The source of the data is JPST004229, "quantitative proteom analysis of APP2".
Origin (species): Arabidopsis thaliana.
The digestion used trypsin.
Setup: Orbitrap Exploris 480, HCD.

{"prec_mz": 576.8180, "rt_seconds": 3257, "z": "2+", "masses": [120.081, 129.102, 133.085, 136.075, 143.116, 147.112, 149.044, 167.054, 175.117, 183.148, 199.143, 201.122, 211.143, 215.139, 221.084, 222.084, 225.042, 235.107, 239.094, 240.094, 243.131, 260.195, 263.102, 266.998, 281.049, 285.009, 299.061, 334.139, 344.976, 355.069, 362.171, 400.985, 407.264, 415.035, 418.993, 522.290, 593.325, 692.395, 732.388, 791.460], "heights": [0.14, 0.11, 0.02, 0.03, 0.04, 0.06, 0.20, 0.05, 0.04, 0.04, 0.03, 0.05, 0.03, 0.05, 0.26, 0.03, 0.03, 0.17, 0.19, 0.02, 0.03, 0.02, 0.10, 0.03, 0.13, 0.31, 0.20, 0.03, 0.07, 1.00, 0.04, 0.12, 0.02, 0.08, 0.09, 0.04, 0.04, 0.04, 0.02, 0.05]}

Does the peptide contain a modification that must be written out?
The answer is no.

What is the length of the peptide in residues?
Residues: 10.

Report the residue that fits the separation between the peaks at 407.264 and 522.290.
The gap is 115.026, which matches aspartate (D), residue mass 115.027.

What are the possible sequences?
DFVVVADFIK
Probability correct: 0.99

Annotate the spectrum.
235.107: a2, 120.081: immonium F, 129.102: y1-H2O, 263.102: b2, 147.112: y1, 791.460: y7, 593.325: y5, 522.290: y4, 362.171: b3, 692.395: y6, 407.264: y3, 260.195: y2

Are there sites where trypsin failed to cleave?
Zero missed sites.

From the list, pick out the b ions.
b2 and b3.

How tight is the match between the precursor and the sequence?
Referenced to the computed m/z of 576.8186, the error is -1.1 ppm.

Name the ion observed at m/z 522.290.
m/z 522.290 is identified as y4, representing the last 4 residues (DFIK), charge 1+.